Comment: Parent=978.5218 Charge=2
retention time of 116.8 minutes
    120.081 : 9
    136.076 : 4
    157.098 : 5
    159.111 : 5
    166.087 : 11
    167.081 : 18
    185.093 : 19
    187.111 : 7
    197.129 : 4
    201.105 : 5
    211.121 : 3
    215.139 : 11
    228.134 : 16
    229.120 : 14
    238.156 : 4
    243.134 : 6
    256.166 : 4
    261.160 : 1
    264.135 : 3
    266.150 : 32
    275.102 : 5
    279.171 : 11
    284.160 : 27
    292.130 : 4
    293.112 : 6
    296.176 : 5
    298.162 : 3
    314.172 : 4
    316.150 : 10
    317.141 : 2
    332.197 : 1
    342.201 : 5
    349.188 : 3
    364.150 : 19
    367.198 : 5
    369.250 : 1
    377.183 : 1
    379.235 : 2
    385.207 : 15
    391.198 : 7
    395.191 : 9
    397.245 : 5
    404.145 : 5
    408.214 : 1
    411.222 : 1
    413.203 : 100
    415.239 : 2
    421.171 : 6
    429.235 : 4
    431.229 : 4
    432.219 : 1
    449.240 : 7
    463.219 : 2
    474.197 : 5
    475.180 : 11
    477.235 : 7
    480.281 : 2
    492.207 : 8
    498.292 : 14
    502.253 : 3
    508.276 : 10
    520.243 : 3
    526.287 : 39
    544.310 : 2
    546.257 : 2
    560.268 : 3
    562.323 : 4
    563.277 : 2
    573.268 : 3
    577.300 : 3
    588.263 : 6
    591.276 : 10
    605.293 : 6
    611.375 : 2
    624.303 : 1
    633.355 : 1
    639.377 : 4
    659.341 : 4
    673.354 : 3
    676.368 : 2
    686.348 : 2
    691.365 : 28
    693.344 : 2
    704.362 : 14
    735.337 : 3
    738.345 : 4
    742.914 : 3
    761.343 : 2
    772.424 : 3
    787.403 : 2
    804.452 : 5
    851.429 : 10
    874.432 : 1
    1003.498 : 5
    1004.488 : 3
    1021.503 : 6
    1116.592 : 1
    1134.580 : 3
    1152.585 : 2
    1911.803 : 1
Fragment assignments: 166.087 -> y1 +F; 279.171 -> y2 +I; 408.214 -> y3 +E; 691.365 -> y6 +PSV; 804.452 -> y7 +I; 228.134 -> b2 +VQ; 391.198 -> b3 +Y; 520.243 -> b4 +E; 591.276 -> b5 +A; 704.362 -> b6 +I; 851.429 -> b7 +F; 1152.585 -> b10 +STL; 261.160 -> y2-H2O; 673.354 -> y6-H2O; 573.268 -> b5-H2O; 686.348 -> b6-H2O; 1021.503 -> b9-H2O; 1134.580 -> b10-H2O; 676.368 -> a6; 266.150 -> internal PSV-H2O; 284.160 -> internal PSV; 314.172 -> internal EAI; 316.150 -> internal SVE; 332.197 -> internal AIF; 342.201 -> internal VEI; 364.150 -> internal YEA; 397.245 -> internal IPSV; 413.203 -> internal PSVE; 421.171 -> internal QYE; 429.235 -> internal SVEI; 449.240 -> internal IFST; 477.235 -> internal YEAI; 492.207 -> internal QYEA; 526.287 -> internal PSVEI; 120.081 -> imm. F; 136.076 -> imm. Y
Ranking:
* VQYEAIFSTLIPSVEIF (confidence 0.99)
Modified residues: none | Molecular formula: C94H142N18O27 | Monoisotopic mass: 1955.0292 Da | Cleavages seen: 11 of 16 | Measured neutral mass: 1955.029 Da | Order not fixed by the main ion series: V1-Q2, S8-L10, P12-V14

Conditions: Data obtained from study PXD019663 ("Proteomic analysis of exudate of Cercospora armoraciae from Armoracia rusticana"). organism=Cercospora armoraciae. For digestion, trypsin was used. Acquired on Orbitrap Fusion Lumos.